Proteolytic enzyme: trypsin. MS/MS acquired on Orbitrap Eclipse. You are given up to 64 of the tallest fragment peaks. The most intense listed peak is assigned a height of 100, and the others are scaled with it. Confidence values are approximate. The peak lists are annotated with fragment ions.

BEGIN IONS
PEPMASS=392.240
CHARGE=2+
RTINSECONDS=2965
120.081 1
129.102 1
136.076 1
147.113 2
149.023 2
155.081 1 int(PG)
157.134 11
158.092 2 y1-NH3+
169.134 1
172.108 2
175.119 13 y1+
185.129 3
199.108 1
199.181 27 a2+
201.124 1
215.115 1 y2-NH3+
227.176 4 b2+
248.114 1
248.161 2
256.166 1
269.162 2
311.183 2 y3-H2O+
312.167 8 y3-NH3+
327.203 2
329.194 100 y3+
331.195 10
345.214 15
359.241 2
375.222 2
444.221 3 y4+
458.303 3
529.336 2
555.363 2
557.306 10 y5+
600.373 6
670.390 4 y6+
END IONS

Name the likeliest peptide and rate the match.
1) IIIDPGR | 0.98